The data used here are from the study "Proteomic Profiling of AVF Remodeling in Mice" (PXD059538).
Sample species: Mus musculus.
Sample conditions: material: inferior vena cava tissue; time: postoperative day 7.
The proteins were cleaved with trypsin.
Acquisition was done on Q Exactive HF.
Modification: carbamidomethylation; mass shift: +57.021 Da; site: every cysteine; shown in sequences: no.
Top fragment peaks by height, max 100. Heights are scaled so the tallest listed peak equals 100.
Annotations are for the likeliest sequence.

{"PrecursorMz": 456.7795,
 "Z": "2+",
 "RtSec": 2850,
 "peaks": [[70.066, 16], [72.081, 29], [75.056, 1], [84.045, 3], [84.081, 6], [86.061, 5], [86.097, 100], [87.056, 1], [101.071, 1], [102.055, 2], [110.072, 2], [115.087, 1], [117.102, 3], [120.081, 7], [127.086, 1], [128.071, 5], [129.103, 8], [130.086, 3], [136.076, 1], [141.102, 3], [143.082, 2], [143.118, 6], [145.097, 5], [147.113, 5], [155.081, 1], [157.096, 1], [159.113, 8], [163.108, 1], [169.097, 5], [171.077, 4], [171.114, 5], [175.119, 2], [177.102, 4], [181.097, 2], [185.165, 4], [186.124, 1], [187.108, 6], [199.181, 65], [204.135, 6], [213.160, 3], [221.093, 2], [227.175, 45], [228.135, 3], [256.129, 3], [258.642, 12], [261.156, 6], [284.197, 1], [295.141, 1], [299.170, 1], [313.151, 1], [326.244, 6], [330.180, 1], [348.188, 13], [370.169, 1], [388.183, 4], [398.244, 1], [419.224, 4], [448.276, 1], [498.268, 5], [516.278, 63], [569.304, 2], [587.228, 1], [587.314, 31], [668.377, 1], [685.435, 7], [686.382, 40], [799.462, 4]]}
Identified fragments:
147.113 y1 +K
204.135 y2 +G
261.156 y3 +G
348.188 y4 +S
419.224 y5 +A
516.278 y6 +P
258.642 y6++
587.314 y7 +A
686.382 y8 +V
799.462 y9 +L
227.175 b2 +LL
326.244 b3 +V
129.103 y1-H2O
130.086 y1-NH3
186.124 y2-H2O
187.108 y2-NH3
330.180 y4-H2O
498.268 y6-H2O
569.304 y7-H2O
668.377 y8-H2O
199.181 a2
141.102 internal AP-CO
143.118 internal VA-CO
169.097 internal AP
171.114 internal VA
185.165 internal LV-CO
213.160 internal LV
256.129 internal PAS
284.197 internal LVA
313.151 internal PASG
70.066 imm(P)
72.081 imm(V)
84.081 imm(K-NH3)
86.097 imm(L/I)
Possible peptides: {"LLVAPASGGK": "99%"}
Modified residues: none; Formula: C41H73N11O12; Share of listed intensity explained: 85%; Bonds covered: 9 of 9; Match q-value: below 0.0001